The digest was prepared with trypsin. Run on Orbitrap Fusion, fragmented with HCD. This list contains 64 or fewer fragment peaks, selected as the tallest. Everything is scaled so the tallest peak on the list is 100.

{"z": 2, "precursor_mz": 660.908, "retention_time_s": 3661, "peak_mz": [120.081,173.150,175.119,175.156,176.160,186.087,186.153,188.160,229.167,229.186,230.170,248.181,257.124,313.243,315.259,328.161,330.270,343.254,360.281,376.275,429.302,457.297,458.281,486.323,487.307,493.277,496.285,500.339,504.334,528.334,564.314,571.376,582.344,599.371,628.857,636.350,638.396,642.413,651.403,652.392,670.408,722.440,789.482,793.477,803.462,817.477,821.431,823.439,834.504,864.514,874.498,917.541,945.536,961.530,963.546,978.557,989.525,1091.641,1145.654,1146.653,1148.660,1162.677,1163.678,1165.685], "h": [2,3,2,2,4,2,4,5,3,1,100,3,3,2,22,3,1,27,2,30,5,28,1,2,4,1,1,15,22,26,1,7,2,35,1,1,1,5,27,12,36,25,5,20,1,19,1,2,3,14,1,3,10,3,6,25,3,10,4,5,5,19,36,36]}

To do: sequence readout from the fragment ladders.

The 2+ precursor at m/z 660.908 corresponds to a neutral mass of 1319.801 Da.

y series from the C-terminal end, starting value H2O + H+ (19.018):
y1 376.275: +357.257 = K(+229.16)
y2 504.334: +128.059 = Q
y3 651.403: +147.069 = F
y4 722.440: +71.037 = A
y5 793.477: +71.037 = A
y6 864.514: +71.037 = A
y7 978.557: +114.043 = N
MH+ minus the last y ion: 342.25 = L/I with the terminal +229.16

From the N-terminus, the b series, with one proton (1.007) as its origin:
b1 343.254: +342.247 = L/I with the terminal +229.16
b2 457.297: +114.043 = N
b3 528.334: +71.037 = A
b4 599.371: +71.037 = A
b5 670.408: +71.037 = A
b6 817.477: +147.069 = F
b7 945.536: +128.059 = Q
Mass difference, last b ion to MH+ minus H2O: 357.26 = K(+229.16)

It matches (tmt)-LNAAAFQK(tmt), which is 1319.797 Da by calculation. The mass differences alone cannot distinguish L from I.

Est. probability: 99%
Fragment matches:
* 120.081 = imm F
* 186.087 = NA internal
* 230.170 = intact tag
* 257.124 = NAA internal
* 315.259 = a1
* 328.161 = NAAA internal
* 343.254 = b1
* 376.275 = y1
* 429.302 = a2
* 457.297 = b2
* 486.323 = y2-H2O
* 487.307 = y2-NH3
* 500.339 = a3
* 504.334 = y2
* 528.334 = b3
* 571.376 = a4
* 582.344 = b4-NH3
* 599.371 = b4
* 642.413 = a5
* 651.403 = y3
* 652.392 = p-NH3^2+
* 670.408 = b5
* 722.440 = y4
* 789.482 = a6
* 793.477 = y5
* 817.477 = b6
* 864.514 = y6
* 917.541 = a7
* 945.536 = b7
* 961.530 = y7-NH3
* 978.557 = y7